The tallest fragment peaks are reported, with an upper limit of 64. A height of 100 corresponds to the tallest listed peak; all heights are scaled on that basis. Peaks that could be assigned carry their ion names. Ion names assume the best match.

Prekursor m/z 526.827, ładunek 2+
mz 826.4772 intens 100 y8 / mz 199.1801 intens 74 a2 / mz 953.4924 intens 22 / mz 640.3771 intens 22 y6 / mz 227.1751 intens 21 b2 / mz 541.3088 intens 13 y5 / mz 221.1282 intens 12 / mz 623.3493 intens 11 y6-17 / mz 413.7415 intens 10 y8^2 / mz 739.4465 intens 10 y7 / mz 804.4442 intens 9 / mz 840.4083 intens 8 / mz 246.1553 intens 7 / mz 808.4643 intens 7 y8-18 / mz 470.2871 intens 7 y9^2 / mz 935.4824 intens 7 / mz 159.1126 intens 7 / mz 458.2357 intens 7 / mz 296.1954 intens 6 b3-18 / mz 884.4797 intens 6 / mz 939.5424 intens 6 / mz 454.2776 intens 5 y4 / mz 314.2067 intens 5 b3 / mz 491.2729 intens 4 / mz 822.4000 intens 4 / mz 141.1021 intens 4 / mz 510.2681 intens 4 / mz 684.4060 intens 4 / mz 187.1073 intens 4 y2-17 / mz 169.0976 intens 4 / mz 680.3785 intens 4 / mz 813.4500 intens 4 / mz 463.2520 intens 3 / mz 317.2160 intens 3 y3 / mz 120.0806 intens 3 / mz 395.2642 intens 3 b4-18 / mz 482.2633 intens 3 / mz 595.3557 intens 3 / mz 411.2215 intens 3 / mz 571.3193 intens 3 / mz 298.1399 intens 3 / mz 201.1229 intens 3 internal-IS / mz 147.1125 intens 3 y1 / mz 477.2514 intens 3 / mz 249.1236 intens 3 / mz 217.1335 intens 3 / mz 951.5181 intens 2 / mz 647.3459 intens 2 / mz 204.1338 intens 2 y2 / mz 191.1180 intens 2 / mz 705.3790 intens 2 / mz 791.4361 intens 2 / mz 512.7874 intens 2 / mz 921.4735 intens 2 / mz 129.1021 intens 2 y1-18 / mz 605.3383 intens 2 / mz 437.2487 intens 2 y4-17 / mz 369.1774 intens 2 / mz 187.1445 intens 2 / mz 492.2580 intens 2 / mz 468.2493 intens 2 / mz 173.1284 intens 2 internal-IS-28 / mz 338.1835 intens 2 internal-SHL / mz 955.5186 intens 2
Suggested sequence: LISVVSHLGK
Reliability: firm
Other candidates: none found
Mods: none
Formula: C48H85N13O13
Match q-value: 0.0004
Observed mass: 1051.639 Da
Residues the ladder does not order: none
Probable co-eluting peptide: APAELLPDAR/2 at m/z 526.79, with b2 169.0976, y2 246.1553, b4 369.1774, y4 458.2357, b5 482.2633, y5 571.3193, y6 684.4060, y7 813.4500, y8 884.4797

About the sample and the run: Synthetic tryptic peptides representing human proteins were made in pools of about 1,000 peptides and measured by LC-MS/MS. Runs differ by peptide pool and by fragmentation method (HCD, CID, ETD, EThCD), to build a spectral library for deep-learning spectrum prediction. Conditions of this sample: run type: standard; material: synthetic tryptic peptide pool. MS instrument: Orbitrap Fusion ETD | fragmentation: HCD. The sample consists of synthetic peptides.